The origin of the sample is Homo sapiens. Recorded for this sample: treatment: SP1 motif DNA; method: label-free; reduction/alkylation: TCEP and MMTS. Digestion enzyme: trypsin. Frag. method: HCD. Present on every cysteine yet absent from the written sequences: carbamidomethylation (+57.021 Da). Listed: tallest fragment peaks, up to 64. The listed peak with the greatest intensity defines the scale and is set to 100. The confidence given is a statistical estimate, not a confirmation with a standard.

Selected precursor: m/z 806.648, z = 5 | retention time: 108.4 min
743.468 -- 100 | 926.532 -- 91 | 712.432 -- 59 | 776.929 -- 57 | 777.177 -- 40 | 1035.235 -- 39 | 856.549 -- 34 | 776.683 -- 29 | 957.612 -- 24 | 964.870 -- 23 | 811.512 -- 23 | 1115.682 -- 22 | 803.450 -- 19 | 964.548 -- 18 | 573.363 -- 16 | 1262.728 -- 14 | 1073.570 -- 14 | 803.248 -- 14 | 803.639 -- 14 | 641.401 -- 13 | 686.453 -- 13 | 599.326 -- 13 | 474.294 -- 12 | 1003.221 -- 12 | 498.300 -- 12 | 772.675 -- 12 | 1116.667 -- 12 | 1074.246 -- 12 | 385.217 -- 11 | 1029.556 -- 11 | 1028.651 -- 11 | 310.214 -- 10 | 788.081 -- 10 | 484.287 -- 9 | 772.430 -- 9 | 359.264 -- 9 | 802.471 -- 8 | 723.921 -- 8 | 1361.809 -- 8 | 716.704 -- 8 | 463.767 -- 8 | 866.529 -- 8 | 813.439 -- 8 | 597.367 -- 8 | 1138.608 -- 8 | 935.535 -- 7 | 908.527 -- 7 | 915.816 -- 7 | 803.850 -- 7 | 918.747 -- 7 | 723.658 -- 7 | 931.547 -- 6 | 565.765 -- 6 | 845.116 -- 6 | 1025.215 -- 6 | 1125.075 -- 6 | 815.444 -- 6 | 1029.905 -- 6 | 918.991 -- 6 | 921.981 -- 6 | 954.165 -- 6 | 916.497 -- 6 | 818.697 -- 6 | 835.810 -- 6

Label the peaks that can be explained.
y(3) +IVK	359.264
y(4) +D	474.294
y(5) +V	573.363
y(6) +L	686.453
y(7) +G	743.468
y(8) +L	856.549
y(9) +T	957.612
y(10) +A	1028.651
y(11) +S	1115.682
y(12) +F	1262.728
y(13) +V	1361.809
y(16)++ +GGK	802.471
y(17)++ +K	866.529
y(24)+++	835.810
y(27)+++ +GLE	935.535
y(28)+++ +S	964.548
y(30)+++ +PD	1035.235
y(31)+++ +D	1073.570
b(7)	641.401
b(8) +A	712.432
b(9) +V	811.512
b(10) +D	926.532
b(10)++	463.767
b(12) +PD	1138.608
b(3)-H2O	310.214
b(10)-H2O	908.527
precursor-NH3^5	803.248
precursor-NH3^5 13C	803.450

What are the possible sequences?
LTLKGGAAVDPDSGLEHSAHVLEKGGKVFSATLGLVDIVK
P(correct): 99%

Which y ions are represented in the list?
y3, y4, y5, y6, y7, y8, y9, y10, y11, y12, y13, y16, y17, y24, y27, y28, y30 and y31.

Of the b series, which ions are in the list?
b7, b8, b9, b10 and b12.